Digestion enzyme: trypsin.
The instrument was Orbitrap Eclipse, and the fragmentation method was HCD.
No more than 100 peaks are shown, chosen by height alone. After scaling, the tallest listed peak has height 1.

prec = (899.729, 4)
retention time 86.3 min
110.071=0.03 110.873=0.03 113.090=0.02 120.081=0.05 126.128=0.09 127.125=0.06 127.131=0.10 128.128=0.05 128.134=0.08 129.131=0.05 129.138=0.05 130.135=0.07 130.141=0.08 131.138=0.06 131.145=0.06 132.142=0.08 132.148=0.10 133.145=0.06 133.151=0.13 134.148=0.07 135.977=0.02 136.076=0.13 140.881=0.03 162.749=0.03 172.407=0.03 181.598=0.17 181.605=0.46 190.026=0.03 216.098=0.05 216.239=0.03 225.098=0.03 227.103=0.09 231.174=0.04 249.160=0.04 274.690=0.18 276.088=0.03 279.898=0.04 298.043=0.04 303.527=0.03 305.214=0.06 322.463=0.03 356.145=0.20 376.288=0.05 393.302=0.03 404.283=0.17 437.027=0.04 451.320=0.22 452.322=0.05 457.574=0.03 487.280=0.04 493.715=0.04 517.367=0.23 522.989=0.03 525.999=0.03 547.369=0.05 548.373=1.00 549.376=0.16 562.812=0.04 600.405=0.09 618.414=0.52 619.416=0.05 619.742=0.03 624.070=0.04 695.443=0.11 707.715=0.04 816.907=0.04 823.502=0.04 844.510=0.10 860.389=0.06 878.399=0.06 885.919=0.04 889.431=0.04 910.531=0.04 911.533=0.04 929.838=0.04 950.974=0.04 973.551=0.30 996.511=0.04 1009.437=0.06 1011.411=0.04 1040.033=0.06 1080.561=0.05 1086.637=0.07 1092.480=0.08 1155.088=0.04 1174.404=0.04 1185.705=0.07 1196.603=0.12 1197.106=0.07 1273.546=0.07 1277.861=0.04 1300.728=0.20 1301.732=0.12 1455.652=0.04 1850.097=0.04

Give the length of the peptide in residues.
Length: 26 residues.

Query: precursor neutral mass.
3594.887 Da; that is (m/z − 1.00728) times 4.

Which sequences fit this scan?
{"[+304.2071]-VITPEEIVDPNVDEHSVMTYLSQFPK[+304.2071]": "99%"}

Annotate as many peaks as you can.
451.320 [y1+], 548.373 [y2+], 274.690 [y2++], 695.443 [y3+], 823.502 [y4+], 910.531 [y5+], 404.283 [b1+], 517.367 [b2+], 618.414 [b3+], 844.510 [b5+], 973.551 [b6+], 1086.637 [b7+], 1185.705 [b8+], 1300.728 [b9+], 996.511 [b15++], 1040.033 [b16++], 1155.088 [b18++], 600.405 [b3-H2O+], 1080.561 [b17-H2O++], 1196.603 [b19-H2O++], 376.288 [a1+], 216.098 [internal SQ], 225.098 [internal HS], 227.103 [internal PE], 356.145 [internal PEE], 110.071 [Imm-H], 120.081 [Imm-F], 136.076 [Imm-Y], 305.214 [intact tag], 126.128 [reporter ion], 127.125 [reporter ion], 127.131 [reporter ion], 128.128 [reporter ion], 128.134 [reporter ion], 129.131 [reporter ion], 129.138 [reporter ion], 130.135 [reporter ion], 130.141 [reporter ion], 131.138 [reporter ion], 131.145 [reporter ion], 132.142 [reporter ion], 132.148 [reporter ion], 133.145 [reporter ion], 133.151 [reporter ion], 134.148 [reporter ion], 452.322 [y1+ isotope], 549.376 [y2+ isotope], 619.416 [b3+ isotope], 911.533 [y5+ isotope], 1197.106 [b19-H2O++ isotope], 1301.732 [b9+ isotope]

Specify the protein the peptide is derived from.
Filamin-A (Flna, Q8BTM8), residues 241 to 266.

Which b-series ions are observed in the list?
b1, b2, b3, b5, b6, b7, b8, b9, b15, b16 and b18.